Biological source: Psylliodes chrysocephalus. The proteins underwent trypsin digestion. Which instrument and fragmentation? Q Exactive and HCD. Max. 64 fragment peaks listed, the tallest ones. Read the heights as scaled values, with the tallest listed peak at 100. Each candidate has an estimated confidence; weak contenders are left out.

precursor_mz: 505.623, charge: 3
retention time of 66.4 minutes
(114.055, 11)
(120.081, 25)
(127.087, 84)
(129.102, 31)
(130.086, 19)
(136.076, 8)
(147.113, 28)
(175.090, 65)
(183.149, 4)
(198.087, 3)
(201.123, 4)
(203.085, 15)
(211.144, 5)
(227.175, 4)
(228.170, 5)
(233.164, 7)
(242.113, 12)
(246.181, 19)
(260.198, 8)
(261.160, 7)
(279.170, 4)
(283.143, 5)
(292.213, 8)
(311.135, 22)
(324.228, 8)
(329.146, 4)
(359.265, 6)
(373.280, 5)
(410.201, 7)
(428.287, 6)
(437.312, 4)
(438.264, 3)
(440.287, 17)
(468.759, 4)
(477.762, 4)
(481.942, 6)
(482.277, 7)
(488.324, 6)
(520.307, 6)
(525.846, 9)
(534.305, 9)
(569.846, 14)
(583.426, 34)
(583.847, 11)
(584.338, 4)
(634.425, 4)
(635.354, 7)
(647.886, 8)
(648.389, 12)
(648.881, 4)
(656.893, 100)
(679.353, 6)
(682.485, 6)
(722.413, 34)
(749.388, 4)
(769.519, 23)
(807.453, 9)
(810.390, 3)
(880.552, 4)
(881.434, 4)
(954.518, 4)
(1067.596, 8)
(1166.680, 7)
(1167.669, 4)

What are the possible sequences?
AMFDRLFKFLVK
How sure: very high

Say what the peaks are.
Imm-F (120.081) | y(1)-H2O (129.102) | y(1)-NH3 (130.086) | y(1) (147.113) | a(2) (175.090) | b(2) (203.085) | y(2)-H2O (228.170) | internal LF-CO (233.164) | y(2) (246.181) | internal LF (261.160) | y(3) (359.265) | y(10)^3 (438.264) | y(11)^3 (481.942) | y(11)^3 iso1 (482.277) | y(4)-H2O (488.324) | y(8)^2 (525.846) | y(5) (634.425) | y(10)-H2O^2 (647.886) | y(10)-H2O^2 iso1 (648.389) | y(10)^2 (656.893) | y(11)^2 (722.413) | b(7) (881.434)